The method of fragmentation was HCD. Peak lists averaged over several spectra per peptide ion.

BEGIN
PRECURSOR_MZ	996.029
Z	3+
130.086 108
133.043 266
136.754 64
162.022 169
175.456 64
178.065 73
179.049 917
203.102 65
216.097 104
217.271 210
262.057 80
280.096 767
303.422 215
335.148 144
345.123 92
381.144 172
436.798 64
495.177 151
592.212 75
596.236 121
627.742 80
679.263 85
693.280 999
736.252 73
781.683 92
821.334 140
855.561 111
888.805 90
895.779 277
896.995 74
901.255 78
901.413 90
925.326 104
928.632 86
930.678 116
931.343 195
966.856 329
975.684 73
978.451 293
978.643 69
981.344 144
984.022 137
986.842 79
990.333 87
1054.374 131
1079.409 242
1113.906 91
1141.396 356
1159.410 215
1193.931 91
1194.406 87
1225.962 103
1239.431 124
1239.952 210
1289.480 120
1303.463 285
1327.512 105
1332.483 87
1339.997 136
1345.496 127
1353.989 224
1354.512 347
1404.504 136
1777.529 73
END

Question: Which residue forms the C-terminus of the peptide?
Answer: C, that is, cysteine.

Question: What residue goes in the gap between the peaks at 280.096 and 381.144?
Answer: Observed difference: 101.048. Matching residue: threonine (T). Residue mass: 101.048.

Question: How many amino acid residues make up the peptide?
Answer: The peptide is 23 residues long.

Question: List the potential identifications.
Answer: TTC[Carbamidomethyl]C[Carbamidomethyl]RPSC[Carbamidomethyl]C[Carbamidomethyl]VSSC[Carbamidomethyl]C[Carbamidomethyl]RPQC[Carbamidomethyl]C[Carbamidomethyl]QTTC[Carbamidomethyl], probability 0.99

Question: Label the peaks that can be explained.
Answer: 133.043 Imm-C(cam), 179.049 y1, 203.102 b2, 280.096 y2, 345.123 b3-H2O, 381.144 y3, 592.212 b9++, 679.263 b5, 888.805 b14++, 966.856 b15++, 1054.374 y8, 1079.409 b17++, 1159.410 b18++, 1239.431 b19++, 1239.952 b19++ isotope, 1303.463 b20++, 1345.496 b21-NH3++, 1353.989 b21++, 1354.512 b21++ isotope, 1404.504 b22++

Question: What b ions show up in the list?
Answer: b2, b5, b9, b14, b15, b17, b18, b19, b20, b21 and b22.

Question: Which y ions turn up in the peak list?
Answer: y1, y2, y3 and y8.

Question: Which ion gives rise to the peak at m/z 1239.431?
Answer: m/z 1239.431, ion b19++, the first 19 residues (TTCCRPSCCVSSCCRPQCC), charge 2+.